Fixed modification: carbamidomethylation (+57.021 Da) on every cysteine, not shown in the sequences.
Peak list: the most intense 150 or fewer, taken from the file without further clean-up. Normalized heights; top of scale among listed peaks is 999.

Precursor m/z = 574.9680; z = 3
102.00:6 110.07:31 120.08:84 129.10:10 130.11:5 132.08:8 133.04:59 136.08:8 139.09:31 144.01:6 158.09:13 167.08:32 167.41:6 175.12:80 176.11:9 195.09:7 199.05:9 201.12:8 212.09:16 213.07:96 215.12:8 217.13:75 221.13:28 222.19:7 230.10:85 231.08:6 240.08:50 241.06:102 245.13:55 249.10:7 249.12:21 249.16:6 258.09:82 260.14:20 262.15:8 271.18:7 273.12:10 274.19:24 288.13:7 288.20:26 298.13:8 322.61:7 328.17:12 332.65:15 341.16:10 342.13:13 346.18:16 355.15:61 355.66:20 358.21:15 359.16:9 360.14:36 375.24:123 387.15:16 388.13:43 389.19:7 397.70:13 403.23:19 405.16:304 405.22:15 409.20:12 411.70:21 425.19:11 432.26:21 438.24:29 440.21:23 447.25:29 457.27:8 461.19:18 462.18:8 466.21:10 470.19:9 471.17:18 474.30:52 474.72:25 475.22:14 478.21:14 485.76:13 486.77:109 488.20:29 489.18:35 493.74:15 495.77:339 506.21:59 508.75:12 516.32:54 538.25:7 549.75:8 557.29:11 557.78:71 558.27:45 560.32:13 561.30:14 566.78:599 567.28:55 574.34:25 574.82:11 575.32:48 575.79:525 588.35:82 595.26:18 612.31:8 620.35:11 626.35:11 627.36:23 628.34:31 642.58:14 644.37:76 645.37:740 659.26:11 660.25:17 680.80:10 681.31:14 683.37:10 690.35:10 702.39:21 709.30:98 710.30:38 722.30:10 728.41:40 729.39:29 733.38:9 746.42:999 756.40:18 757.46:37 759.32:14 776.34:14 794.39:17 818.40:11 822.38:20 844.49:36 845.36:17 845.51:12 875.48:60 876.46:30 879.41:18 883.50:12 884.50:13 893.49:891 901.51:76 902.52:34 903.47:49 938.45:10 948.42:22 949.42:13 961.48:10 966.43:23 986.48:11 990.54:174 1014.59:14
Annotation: 110.07 is Imm-H, 158.09 is y1-NH3, 175.12 is y1, 274.19 is y2, 298.13 is b5^2, 355.15 is b6^2, 355.66 is b6^2 M+1, 403.23 is y3, 409.20 is b3, 411.70 is b7^2, 440.21 is b8^2, 474.72 is b9-H2O^2, 475.22 is b9-H2O^2 M+1, 516.32 is y4, 595.26 is b5, 644.37 is y5, 709.30 is b6, 710.30 is b6 M+1, 757.46 is y6, 844.49 is y7, 879.41 is b8, 883.50 is y8-H2O, 884.50 is y8-H2O M+1, 901.51 is y8, 902.52 is y8 M+1, 938.45 is a9, 948.42 is b9-H2O, 949.42 is b9-NH3, 966.43 is b9, 1014.59 is y9
Best candidate: RHDEGNLGSLQLEVR (prob. 90%)
Modified residues: none
Elemental formula: C71H119N25O25
Calculated mass: 1721.8809 Da
Cleavages seen: 11 of 14
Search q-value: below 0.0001
Observed mass: 1721.882 Da
Stretches of unproven order: R1-D3, E4-G5
Another precursor seems to contribute: CPFTGNVSIR [z=2] - 258.09 is b2, 288.20 is y2, 375.24 is y3, 405.16 is b3, 474.30 is y4, 506.21 is b4, 588.35 is y5, 645.37 is y6, 746.42 is y7, 776.34 is b7, 893.49 is y8, 990.54 is y9

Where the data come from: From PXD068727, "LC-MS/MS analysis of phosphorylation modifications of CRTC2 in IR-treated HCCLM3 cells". Sampled organism(s): Homo sapiens. Sample details: strain: HCCLM3; material: cells; treatment: ionizing irradiation; extract: CRTC2 pull-down, tryptic digest. The enzyme used for digestion was trypsin. Precursors were fragmented using HCD; instrument: Orbitrap Eclipse.